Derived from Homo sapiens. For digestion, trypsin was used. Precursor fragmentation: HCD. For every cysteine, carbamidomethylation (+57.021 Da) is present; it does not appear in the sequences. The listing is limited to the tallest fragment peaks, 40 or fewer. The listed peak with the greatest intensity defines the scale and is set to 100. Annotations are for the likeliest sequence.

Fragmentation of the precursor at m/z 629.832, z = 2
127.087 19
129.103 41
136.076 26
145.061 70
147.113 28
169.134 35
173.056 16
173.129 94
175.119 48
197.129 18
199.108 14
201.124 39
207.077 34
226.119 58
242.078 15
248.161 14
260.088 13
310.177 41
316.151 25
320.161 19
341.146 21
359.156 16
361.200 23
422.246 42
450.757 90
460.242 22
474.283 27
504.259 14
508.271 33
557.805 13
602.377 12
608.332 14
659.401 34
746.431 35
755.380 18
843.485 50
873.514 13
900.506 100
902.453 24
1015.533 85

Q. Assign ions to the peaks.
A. 145.061 [b1]; 173.056 [int. DG]; 175.119 [y1]; 226.119 [b2-H2O]; 341.146 [b3-H2O]; 359.156 [b3]; 361.200 [y2]; 422.246 [y7++]; 450.757 [y8++]; 474.283 [y3]; 508.271 [y9++]; 557.805 [y10++]; 602.377 [y4]; 659.401 [y5]; 746.431 [y6]; 843.485 [y7]; 900.506 [y8]; 1015.533 [y9]

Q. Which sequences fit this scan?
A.
#1 [+43.0058]-TVDGPSGKLWR (confidence 0.99)

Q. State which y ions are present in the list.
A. y1, y2, y3, y4, y5, y6, y7, y8, y9 and y10.

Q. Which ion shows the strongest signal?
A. Peak at m/z 900.506, assigned y8: the last 8 residues (GPSGKLWR), charge 1+.

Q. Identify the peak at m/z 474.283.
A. mz=474.283; ion=y3; description=the last 3 residues (LWR), charge 1+

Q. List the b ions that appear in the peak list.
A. b1 and b3.